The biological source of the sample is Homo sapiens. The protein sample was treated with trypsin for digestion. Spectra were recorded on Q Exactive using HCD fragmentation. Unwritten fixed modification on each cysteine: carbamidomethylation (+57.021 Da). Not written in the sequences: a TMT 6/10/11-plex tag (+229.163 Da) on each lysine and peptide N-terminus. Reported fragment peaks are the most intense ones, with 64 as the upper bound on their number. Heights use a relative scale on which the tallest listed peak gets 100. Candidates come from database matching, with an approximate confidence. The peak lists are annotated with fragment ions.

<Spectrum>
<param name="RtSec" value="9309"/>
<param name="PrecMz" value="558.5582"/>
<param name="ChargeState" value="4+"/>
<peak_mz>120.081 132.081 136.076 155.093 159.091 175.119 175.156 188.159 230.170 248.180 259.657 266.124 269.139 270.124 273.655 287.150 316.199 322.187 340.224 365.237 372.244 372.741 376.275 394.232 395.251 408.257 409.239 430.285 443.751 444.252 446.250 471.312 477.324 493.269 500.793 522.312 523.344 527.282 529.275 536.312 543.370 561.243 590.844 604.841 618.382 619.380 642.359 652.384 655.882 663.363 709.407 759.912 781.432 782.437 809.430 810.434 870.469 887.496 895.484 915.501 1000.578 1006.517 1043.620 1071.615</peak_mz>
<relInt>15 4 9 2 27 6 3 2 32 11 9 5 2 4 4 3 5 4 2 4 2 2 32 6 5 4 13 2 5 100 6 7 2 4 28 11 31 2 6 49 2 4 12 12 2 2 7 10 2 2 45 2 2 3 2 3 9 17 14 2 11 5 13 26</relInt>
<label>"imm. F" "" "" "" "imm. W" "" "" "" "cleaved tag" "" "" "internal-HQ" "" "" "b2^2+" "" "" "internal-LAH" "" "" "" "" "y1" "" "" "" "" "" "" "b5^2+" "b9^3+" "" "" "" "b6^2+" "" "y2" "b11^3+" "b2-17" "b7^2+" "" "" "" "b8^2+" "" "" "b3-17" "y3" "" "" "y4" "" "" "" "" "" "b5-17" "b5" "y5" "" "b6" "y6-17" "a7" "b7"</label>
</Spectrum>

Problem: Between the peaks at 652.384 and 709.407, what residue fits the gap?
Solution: The residue matching the gap of 57.023 is glycine (G), residue mass 57.021.

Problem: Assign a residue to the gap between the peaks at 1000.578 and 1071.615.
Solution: gap=71.037; residue=alanine (A); residue mass=71.037

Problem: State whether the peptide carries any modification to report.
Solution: Modifications to report: none.

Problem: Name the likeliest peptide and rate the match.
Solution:
1. RCILDLAHQWGEFK 99%

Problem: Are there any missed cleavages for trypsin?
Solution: Missed after R1; count 1.

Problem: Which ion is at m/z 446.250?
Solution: Ion: b9^3+. m/z: 446.250. Corresponds to the first 9 residues (RCILDLAHQ), charge 3+.

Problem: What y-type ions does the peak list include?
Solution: y1, y2, y3, y4 and y5.

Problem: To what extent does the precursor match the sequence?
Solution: Error in ppm: -2.2 (calculated m/z 558.5594).